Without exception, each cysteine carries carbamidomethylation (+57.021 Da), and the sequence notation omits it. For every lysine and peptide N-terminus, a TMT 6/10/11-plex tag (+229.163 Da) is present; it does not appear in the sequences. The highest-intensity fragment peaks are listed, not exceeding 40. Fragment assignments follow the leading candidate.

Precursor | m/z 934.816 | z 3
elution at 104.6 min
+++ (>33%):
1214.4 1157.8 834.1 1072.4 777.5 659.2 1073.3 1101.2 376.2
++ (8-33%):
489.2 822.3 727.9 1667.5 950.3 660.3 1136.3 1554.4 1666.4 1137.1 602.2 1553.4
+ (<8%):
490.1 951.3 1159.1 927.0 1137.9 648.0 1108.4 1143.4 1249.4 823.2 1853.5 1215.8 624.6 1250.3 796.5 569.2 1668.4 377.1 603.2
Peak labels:
376.2 y1 +K
489.2 y2 +L
602.2 y3 +L
659.2 y4 +G
822.3 y5 +Y
950.3 y6 +Q
1136.3 y7 +W
569.2 y7²⁺
1249.4 y8 +I
1108.4 b7
727.9 b10²⁺ +CAD
1553.4 b11 +V
777.5 b11²⁺
1666.4 b12 +I
927.0 b13²⁺ +W
1072.4 b15²⁺ +QY
1101.2 b16²⁺ +G
1157.8 b17²⁺ +L
1214.4 b18²⁺ +L
648.0 b3-H2O
834.1 b12²⁺ or b5-H2O
377.1 y1 isotope
490.1 y2 isotope
603.2 y3 isotope
660.3 y4 isotope
823.2 y5 isotope
951.3 y6 isotope
1137.1 y7 isotope
1554.4 b11 isotope
Best candidate: YLCDAQQCADVIWQYGLLK [0.99]
Chemical formula: C121[13C]8H198N28[15N]2O35S2
Theoretical neutral mass: 2801.4286 Da
Explained intensity: 87%
Cleavages seen: 10 of 18
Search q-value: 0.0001
Protein: Glutathione S-transferase LANCL1 (Lancl1, O89112)

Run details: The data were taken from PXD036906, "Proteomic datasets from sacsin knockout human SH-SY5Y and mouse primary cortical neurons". The biological source of the sample is Mus musculus. Proteolysis: trypsin. Fragmentation technique: CID. MS2 resolution: low (0.5 m/z tolerance).